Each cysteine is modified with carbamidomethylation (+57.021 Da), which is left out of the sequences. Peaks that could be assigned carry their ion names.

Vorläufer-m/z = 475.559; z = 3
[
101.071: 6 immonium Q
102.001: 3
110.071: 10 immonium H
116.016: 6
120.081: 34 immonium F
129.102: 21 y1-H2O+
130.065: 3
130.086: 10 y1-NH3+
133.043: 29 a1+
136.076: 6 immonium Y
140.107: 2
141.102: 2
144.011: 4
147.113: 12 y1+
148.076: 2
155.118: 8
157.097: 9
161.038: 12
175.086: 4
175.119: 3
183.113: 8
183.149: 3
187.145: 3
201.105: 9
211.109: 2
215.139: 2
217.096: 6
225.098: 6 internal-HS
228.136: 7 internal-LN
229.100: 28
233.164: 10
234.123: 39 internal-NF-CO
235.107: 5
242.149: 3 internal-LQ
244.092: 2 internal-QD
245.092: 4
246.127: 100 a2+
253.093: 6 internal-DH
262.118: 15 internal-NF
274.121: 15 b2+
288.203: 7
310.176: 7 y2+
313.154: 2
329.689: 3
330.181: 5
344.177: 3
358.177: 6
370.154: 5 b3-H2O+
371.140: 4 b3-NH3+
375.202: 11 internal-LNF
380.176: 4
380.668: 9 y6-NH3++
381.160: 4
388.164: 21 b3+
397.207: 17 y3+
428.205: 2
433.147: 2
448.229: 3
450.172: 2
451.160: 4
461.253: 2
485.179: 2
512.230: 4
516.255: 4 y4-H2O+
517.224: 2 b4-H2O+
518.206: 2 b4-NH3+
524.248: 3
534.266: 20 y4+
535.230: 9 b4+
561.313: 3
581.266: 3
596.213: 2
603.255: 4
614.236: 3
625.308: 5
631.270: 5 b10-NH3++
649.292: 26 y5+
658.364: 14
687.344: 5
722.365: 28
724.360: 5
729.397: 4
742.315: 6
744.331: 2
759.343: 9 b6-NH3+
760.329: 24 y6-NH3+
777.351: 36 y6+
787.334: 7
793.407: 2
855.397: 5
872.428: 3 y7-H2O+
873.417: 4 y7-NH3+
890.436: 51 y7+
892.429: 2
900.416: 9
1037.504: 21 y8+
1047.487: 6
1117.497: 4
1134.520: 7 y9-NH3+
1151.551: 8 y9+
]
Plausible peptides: {"CLNFLQDHSYK": "99%"}
Modified residues: only the fixed ones
Elemental formula: C63H93N17O19S
Calculated mass: 1423.6554 Da
Bond coverage: 9 of 10
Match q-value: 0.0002
Order not fixed by the main ion series: C1-L2

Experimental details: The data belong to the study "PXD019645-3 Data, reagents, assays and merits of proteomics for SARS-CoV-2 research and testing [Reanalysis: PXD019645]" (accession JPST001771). Conditions of this sample: material: cells. The peptides come from proteins digested with trypsin. Mass spectrometer used: Orbitrap Fusion Lumos.